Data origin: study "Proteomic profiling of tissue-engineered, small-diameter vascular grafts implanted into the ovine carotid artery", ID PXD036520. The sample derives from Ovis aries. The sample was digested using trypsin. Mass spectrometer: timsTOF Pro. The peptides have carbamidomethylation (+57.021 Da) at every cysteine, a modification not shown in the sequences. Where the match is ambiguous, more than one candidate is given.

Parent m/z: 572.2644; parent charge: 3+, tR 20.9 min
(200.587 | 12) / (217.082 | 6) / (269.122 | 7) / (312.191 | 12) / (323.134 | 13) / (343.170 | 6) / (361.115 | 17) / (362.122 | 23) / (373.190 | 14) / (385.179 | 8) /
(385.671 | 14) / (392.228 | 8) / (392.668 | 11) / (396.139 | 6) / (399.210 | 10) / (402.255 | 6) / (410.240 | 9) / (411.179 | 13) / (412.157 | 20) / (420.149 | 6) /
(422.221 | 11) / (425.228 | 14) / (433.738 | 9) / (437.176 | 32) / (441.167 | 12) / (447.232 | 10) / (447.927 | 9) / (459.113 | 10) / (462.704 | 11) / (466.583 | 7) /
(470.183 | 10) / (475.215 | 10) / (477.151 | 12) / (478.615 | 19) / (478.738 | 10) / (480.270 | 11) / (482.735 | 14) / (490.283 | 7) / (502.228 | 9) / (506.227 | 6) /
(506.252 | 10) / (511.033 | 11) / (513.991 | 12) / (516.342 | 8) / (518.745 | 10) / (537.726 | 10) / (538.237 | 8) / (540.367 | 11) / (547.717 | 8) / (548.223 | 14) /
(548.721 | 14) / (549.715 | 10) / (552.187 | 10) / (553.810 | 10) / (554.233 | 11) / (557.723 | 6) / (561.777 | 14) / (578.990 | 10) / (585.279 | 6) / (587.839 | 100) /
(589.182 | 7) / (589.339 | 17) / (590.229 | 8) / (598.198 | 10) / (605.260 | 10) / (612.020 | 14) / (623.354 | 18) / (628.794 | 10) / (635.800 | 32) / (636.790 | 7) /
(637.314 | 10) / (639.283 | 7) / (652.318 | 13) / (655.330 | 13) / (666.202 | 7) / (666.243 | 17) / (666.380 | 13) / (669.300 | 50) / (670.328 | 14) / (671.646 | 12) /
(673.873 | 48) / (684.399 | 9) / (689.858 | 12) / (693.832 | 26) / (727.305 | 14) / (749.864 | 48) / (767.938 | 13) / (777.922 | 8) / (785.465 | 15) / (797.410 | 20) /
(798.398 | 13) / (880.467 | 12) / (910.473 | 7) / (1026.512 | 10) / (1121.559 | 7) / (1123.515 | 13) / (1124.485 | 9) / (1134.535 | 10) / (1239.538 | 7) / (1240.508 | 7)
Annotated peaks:
- 217.082: b2
- 399.210: y6++
- 447.232: y7-NH3++
- 561.777: y9-NH3++
- 635.800: y10++
- 639.283: b11++
- 669.300: y5
- 749.864: y12++
- 797.410: y6
- 910.473: y7
- 1121.559: y9-H2O
Top hit: SEIDMNDIKACYQK
Chance of being right: 90%
Modifications: only the fixed ones; Chemical formula: C71H115N19O26S2; Calculated mass: 1713.7702 Da; Share of listed intensity explained: 16%; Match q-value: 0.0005; Precursor neutral mass: 1713.771 Da; Stretches of unproven order: S1-E2, I3-D4, M5-D7, A10-C11, Y12-K14